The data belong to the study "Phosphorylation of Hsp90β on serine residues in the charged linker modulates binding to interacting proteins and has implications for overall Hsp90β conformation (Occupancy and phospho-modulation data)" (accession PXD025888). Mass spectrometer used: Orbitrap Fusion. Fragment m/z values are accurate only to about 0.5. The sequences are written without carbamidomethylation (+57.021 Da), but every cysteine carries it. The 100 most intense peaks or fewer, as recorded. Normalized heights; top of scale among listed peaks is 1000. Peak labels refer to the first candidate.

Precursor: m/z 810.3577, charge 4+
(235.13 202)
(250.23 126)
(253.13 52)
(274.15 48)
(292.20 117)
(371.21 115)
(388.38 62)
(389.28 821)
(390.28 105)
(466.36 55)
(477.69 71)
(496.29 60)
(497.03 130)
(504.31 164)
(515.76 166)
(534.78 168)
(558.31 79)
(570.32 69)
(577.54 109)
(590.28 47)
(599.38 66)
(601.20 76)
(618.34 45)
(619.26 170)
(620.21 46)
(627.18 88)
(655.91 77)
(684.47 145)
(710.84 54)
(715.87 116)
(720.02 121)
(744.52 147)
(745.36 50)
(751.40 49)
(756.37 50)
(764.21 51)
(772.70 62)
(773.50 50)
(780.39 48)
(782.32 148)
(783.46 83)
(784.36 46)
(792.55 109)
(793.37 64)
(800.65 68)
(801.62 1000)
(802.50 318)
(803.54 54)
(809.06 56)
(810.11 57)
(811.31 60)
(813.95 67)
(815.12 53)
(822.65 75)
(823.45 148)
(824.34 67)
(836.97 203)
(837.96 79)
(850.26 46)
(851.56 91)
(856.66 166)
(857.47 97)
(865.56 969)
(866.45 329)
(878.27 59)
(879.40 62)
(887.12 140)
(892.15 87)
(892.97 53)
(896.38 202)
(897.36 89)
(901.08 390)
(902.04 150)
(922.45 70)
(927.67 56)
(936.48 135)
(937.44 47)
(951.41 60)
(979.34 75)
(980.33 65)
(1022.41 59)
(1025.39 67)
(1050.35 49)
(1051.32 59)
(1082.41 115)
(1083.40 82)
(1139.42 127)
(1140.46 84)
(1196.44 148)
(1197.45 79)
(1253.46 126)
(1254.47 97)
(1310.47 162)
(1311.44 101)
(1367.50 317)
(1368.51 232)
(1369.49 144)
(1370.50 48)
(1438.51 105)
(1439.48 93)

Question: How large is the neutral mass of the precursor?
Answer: It comes to 3237.402 Da, via (m/z − 1.00728) × 4.

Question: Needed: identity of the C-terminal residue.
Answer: K, lysine.

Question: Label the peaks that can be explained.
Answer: y2 +HK[+8.0142] (292.20) | y3 +P (389.28) | y4 +D (504.31) | y5 +D (619.26) | y6 +Y (782.32) | y7 +N (896.38) | y8 +E (1025.39) | y9 +G (1082.41) | y10 +G (1139.42) | y10++ (570.32) | y11 +G (1196.44) | y12 +G (1253.46) | y12++ (627.18) | y13 +G (1310.47) | y14 +G (1367.50) | y14++ (684.47) | y15 +A (1438.51) | y32+++ (887.12) | b2 +LK[+8.0142] (250.23) | b4 +TD (466.36) | b8 (823.45) | b9 +Q (951.41) | b16++ (715.87) | b17++ +G (744.52) | b18+++ +G (515.76) | b19++ +G (801.62) | b19+++ (534.78) | b20++ +A (836.97) | b21++ +G (865.56) | b21+++ (577.54) | b22++ +A (901.08) | b23++ +A (936.48) | b27++ (1050.35) | y2-H2O (274.15) | y3-H2O (371.21) | y7-H2O (878.27) | y7-NH3 (879.40) | b19-H2O++ (792.55) | y15++ or b28+++ (720.02) | y3 iso1 (390.28) | y5 iso1 (620.21) | y6 iso1 (783.46) | b8 iso1 (824.34) | y7 iso1 (897.36) | y9 iso1 (1083.40) | y10 iso1 (1140.46) | y11 iso1 (1197.45) | y12 iso1 (1254.47) | y13 iso1 (1311.44) | y14 iso1 (1368.51) | y15 iso1 (1439.48)

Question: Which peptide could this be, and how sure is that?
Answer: LK[+8.0142]TDNAGDQHGGGGGGGGGAGAAGGGGGGENYDDPHK[+8.0142] [99%]

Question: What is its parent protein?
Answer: Heterogeneous nuclear ribonucleoprotein L (HNRNPL, P14866), residues 61 to 97.

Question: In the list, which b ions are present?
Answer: b2, b4, b8, b9, b16, b17, b18, b19, b20, b21, b22, b23 and b27.